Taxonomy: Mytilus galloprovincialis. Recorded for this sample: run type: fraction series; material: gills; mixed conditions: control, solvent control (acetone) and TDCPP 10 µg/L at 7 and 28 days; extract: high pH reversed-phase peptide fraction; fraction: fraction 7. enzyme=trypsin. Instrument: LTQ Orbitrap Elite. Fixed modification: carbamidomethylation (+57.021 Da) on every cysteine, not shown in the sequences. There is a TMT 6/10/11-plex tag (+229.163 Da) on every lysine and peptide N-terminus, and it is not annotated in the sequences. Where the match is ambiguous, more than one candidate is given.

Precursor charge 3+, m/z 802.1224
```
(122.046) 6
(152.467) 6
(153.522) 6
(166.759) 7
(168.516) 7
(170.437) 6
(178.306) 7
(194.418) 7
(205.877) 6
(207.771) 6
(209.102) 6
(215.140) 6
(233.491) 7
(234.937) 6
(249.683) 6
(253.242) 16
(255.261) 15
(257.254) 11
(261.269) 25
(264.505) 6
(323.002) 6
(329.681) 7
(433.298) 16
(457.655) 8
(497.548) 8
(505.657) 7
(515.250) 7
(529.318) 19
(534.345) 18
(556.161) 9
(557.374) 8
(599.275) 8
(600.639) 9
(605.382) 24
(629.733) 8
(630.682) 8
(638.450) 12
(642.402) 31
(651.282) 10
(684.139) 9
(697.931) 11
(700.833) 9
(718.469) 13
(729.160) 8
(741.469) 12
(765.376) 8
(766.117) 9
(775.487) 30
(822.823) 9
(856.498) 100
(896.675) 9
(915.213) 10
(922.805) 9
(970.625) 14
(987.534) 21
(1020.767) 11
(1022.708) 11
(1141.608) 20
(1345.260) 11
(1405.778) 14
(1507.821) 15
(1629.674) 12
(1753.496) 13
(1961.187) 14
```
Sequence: ADIIVDMATLTGAQGIATGK
Probability correct: 0.99
Could also be: none
Calculated monoisotopic mass: 2403.3449 Da
Precursor mass error: +0.2 ppm
Share of listed intensity explained: 39%
Bond coverage: 10 of 19
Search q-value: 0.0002
Source protein: Probable aminopeptidase NPEPL1 (MGAL_10B055166, A0A8B6E1B2)
Protein positions: 386-405
Species: Mytilus galloprovincialis
Precursor neutral mass: 2403.345 Da
Stretches of unproven order: A1-I3, A8-Q14, G19-K20
What each peak is: 433.298 [y2+]; 529.318 [b3+]; 534.345 [y3+]; 605.382 [y4+]; 642.402 [b4+]; 718.469 [y5+]; 741.469 [b5+]; 775.487 [y6+]; 856.498 [b6+]; 987.534 [b7+]; 1141.608 [b9-H2O+]